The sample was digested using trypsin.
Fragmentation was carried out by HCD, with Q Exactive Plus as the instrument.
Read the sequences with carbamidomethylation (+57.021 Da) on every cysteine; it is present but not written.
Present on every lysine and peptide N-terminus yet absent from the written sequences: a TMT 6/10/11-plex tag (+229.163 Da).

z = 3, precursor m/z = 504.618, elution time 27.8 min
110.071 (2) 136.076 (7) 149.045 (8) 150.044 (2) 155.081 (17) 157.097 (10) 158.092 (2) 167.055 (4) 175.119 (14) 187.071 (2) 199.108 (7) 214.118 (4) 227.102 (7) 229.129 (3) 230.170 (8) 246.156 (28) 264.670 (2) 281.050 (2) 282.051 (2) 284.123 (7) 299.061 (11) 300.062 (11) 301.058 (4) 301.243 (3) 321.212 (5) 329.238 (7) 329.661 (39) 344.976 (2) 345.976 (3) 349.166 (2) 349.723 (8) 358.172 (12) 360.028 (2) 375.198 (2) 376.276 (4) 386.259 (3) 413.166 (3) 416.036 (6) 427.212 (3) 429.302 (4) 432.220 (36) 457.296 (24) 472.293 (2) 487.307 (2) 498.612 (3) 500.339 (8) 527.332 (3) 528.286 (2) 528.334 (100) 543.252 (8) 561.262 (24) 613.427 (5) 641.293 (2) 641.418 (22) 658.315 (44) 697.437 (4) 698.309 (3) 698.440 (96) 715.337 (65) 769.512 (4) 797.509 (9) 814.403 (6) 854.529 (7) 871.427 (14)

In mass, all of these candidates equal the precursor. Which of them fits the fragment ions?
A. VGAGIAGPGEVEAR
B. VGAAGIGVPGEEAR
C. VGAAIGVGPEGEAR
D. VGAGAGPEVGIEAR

Answer: C
Per candidate, the matched b and y ions number 9 for A, 14 for B, 19 for C and 7 for D.

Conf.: high
Peaks accounted for:
internal GP: 155.081
internal GV: 157.097
y1-NH3: 158.092
y1: 175.119
internal EG: 187.071
internal PE-CO: 199.108
internal GVG: 214.118
internal PE: 227.102
y2-NH3: 229.129
whole tag: 230.170
y2: 246.156
internal GPE: 284.123
a1: 301.243
b1: 329.238
y6^2+: 329.661
y7-H2O^2+: 349.166
y7^2+: 358.172
y3: 375.198
b2: 386.259
internal PEGE: 413.166
y9-H2O^2+: 427.212
a3: 429.302
y4: 432.220
b3: 457.296
prec-H2O^3+: 498.612
a4: 500.339
b4: 528.334
y5-H2O: 543.252
y5: 561.262
a5: 613.427
y6-NH3: 641.293
b5: 641.418
y6: 658.315
y7-NH3: 698.309
b6: 698.440
y7: 715.337
a7: 769.512
b7: 797.509
y8: 814.403
b8: 854.529
y9: 871.427